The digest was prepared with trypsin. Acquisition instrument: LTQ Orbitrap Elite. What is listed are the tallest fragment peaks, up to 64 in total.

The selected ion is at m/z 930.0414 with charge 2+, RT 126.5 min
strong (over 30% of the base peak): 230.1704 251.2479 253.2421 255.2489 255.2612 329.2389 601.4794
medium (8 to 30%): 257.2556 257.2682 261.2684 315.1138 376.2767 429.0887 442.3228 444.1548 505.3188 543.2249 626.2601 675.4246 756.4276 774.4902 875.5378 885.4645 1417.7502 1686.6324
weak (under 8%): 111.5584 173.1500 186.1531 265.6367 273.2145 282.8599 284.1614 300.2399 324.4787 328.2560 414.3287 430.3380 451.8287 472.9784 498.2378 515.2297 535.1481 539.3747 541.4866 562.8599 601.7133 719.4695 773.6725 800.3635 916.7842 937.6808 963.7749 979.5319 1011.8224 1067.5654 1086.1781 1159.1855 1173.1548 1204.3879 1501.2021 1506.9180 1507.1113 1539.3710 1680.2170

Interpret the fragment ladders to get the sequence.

Taking the precursor at m/z 930.0414 with its charge of 2+, we get a neutral mass of 1858.068 Da.

Series: y; read from: C-terminus; start: water plus a proton (19.018):
y1 376.2767: +357.2589 = K(+229.16)
y2 505.3188: +129.0421 = E
y4 675.4246: +170.1058 = a gap that could be A + V, or G + L/I
y5 774.4902: +99.0656 = V
y6 875.5378: +101.0476 = T
y(n) 1417.7502: +542.2124 = a stretch of undetermined residues
MH+ exceeds the last y ion by 441.33, corresponding to a gap that could be L/I + V, after taking off the terminal +229.16

Start at 1.007 (a proton) and follow the b series from the N-terminus:
b1 329.2389: +328.2316 = V with the terminal +229.16
b2 442.3228: +113.0839 = L/I
b3 539.3747: +97.0519 = P
b5 756.4276: +217.0529 = a gap that could be C(+57.02) + G
b6 885.4645: +129.0369 = E

Joining the ladders at b 885.4645 and y 875.5378: 99.08 = V

Result: [TMT6plex]-VLP[217.0529]EVTV[170.1058]EK[TMT6plex], incomplete where a mass is shown. Read L as L or I.

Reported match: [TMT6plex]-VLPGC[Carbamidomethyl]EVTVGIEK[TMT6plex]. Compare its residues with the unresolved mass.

- GC[Carbamidomethyl]: calculated 217.052, observed 217.0529
- GI: calculated 170.106, observed 170.1058
The whole peptide comes to 1858.064 Da, against 1858.068 measured.

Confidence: confident
Identified fragments:
- 230.1704: tag ion
- 315.1138: internal PGC[Carbamidomethyl]
- 329.2389: b1
- 376.2767: y1
- 414.3287: a2
- 442.3228: b2
- 444.1548: internal PGC[Carbamidomethyl]E
- 505.3188: y2
- 539.3747: b3
- 543.2249: internal PGC[Carbamidomethyl]EV
- 675.4246: y4
- 756.4276: b5
- 774.4902: y5
- 875.5378: y6
- 885.4645: b6
- 1067.5654: b8-H2O
- 1417.7502: y11